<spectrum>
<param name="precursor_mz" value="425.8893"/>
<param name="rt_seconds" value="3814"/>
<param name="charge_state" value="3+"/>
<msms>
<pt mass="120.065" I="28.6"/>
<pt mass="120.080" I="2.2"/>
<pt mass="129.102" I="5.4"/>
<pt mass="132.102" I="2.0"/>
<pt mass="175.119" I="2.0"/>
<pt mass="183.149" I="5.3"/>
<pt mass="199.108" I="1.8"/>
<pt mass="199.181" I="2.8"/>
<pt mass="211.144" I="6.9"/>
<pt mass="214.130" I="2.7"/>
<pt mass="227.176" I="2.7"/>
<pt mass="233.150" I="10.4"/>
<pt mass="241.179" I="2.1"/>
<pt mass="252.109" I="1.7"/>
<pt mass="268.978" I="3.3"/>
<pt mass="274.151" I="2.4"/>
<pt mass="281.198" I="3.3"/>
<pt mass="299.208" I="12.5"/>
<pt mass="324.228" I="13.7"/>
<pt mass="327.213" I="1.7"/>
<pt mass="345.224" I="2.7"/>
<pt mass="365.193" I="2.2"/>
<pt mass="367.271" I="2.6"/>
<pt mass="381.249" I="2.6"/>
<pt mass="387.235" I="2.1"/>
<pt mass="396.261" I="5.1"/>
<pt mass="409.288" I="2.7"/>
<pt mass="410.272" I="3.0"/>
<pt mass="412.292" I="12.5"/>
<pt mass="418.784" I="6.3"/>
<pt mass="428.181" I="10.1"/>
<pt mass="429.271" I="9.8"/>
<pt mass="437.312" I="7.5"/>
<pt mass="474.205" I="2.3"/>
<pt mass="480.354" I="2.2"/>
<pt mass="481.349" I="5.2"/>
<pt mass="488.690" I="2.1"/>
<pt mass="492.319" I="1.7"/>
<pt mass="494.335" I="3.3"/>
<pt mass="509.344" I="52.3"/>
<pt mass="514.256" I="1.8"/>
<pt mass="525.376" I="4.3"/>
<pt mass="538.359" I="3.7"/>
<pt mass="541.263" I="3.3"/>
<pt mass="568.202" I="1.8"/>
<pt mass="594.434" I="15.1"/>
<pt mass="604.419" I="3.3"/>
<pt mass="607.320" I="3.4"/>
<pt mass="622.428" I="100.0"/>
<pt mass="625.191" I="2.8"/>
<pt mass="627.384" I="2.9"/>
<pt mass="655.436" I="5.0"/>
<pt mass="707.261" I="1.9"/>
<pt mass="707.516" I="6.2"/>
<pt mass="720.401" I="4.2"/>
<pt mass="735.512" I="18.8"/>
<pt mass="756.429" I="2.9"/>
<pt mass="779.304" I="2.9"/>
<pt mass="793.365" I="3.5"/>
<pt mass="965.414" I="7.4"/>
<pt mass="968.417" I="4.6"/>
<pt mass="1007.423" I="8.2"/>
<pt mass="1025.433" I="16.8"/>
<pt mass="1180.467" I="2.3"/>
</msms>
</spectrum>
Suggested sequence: unidentified
Neutral mass: 1274.646 Da

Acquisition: Protein cleavage by trypsin. Analysis was carried out on Orbitrap Exploris 480.